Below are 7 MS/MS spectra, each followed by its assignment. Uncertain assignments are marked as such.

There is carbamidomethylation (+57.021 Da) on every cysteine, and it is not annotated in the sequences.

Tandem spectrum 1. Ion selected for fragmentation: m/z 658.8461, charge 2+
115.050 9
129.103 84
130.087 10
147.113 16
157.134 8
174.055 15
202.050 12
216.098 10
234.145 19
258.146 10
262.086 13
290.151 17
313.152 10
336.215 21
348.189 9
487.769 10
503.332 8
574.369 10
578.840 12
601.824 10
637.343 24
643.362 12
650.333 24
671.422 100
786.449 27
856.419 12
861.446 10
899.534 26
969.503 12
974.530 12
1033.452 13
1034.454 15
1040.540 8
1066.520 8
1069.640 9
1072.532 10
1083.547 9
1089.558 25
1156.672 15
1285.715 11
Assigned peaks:
mz,ion
147.113,y1
234.145,y2
348.189,y3
861.446,y7
974.530,y8
487.769,y8(2+)
1089.558,y9
601.824,y10(2+)
129.103,y1-18
130.087,y1-17
1072.532,y9-17
Peptide call: (+42.01)-ALDLDRELNSK via the M+1 peak
Assignment confidence: 99%
Other contenders: none
Neutral mass: 1315.678 Da (M+1 peak)

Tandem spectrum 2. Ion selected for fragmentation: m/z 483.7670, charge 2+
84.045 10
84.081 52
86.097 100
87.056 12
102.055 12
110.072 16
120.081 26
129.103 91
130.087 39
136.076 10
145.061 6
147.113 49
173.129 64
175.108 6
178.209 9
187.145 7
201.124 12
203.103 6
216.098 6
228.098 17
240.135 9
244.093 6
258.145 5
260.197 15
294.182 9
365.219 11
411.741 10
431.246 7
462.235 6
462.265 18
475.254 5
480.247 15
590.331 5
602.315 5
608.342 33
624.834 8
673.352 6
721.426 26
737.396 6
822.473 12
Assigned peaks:
mz,ion
147.113,y1
294.182,y2
365.219,y3
480.247,y4
608.342,y5
721.426,y6
822.473,y7
411.741,y7(2+)
129.103,y1-18
130.087,y1-17
462.235,y4-18
590.331,y5-18
84.081,imm K-17
86.097,imm L/I
120.081,imm F
Peptide call: (+42.01)-TTIKDAFK via the M+1 peak
Assignment confidence: 90%
Other contenders: none
Neutral mass: 965.519 Da (M+1 peak)

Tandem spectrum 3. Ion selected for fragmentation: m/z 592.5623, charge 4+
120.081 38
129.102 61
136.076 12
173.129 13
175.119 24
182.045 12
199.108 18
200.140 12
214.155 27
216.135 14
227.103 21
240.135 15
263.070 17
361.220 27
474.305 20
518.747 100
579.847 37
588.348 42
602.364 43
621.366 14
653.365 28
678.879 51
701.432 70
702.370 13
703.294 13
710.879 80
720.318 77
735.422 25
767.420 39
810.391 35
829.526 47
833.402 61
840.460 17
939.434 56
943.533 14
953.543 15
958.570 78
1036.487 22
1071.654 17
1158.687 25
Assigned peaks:
mz,ion
175.119,y1
361.220,y3
474.305,y4
588.348,y5
701.432,y6
829.526,y7
958.570,y8
1071.654,y9
1158.687,y10
579.847,y10(2+)
653.365,y11(2+)
710.879,y12(2+)
767.420,y13(2+)
216.135,b2
720.318,b7
833.402,b8
621.366,y11-64(2+)
678.879,y12-64(2+)
702.370,y12-17(2+)
735.422,y13-64(2+)
199.108,b2-17
703.294,b7-17
263.070,internal-DM(+15.99)
Peptide call: SKSESSNLLDM(+15.99)SIEKLNLSVR via the M+1 peak
Assignment confidence: 99%
Other contenders: none
Neutral mass: 2366.220 Da (M+1 peak)

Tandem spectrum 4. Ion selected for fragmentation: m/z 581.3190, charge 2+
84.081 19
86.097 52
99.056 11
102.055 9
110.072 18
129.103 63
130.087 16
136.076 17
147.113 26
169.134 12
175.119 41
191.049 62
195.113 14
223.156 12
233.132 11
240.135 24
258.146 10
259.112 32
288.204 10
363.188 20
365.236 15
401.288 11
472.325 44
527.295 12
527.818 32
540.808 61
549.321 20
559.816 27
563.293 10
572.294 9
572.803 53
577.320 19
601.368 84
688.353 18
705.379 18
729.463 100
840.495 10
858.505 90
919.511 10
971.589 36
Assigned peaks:
mz,ion
175.119,y1
288.204,y2
401.288,y3
472.325,y4
601.368,y5
729.463,y6
365.236,y6(2+)
858.505,y7
971.589,y8
840.495,y7-18
240.135,internal-EK-18
258.146,internal-EK
84.081,imm K-17
86.097,imm L/I
102.055,imm E
Peptide call: (+42.01)-M(+15.99)IEKEAIIR via the M+1 peak
Assignment confidence: 90%
Other contenders: none
Neutral mass: 1160.623 Da (M+1 peak)

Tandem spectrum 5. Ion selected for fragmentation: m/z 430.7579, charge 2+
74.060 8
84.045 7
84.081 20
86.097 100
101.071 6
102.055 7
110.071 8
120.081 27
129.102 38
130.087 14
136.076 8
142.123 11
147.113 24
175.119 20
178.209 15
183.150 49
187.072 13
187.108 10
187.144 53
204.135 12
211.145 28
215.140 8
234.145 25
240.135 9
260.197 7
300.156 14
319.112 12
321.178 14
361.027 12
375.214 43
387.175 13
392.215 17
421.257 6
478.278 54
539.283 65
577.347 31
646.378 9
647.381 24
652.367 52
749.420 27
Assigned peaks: none
Peptide call: none found
Neutral mass: 859.501 Da

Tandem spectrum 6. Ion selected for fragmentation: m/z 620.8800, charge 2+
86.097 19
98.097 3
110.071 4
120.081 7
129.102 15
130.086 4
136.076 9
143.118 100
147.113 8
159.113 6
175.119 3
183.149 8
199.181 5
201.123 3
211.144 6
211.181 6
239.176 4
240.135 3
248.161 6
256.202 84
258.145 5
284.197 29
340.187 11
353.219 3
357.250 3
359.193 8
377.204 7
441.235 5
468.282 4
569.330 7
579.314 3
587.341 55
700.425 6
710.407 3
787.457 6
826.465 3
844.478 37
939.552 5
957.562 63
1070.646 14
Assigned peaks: none
Peptide call: no confident match
Neutral mass: 1239.745 Da

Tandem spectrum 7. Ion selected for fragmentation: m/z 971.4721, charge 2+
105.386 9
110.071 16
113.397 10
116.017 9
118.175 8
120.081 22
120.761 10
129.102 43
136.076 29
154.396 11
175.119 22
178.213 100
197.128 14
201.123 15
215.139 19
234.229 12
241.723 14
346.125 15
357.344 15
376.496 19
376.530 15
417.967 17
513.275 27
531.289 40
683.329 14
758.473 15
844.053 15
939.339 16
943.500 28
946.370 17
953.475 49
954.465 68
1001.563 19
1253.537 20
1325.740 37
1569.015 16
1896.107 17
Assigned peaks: none
Peptide call: no reliable match
Neutral mass: 1940.930 Da

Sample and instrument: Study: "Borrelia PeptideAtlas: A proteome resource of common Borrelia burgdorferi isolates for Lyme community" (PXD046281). Biological source: Borreliella burgdorferi.